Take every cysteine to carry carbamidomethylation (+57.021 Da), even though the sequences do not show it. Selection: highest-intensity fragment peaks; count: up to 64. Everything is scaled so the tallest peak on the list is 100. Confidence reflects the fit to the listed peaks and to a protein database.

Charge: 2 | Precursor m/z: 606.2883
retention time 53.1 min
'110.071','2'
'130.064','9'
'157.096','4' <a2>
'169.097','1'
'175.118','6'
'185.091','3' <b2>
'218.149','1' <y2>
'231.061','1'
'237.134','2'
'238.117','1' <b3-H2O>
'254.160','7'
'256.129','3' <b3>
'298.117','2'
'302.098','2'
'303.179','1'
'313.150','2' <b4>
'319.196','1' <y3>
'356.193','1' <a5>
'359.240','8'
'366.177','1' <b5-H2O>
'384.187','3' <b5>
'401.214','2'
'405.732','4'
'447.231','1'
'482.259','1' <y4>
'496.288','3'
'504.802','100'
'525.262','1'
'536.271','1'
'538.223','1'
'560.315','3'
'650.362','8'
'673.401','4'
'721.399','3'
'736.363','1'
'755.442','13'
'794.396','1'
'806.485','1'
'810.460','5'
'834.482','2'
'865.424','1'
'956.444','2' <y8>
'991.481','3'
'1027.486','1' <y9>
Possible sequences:
#1 SPAGAW[Dioxidation]QYTAK (toss-up)
Observed mass: 1210.562 Da

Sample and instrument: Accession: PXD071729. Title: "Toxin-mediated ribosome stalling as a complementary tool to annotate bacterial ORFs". The analysed material came from Mycobacterium tuberculosis H37Rv. Peptides were generated by digestion with trypsin. The peptides were measured on Orbitrap Eclipse.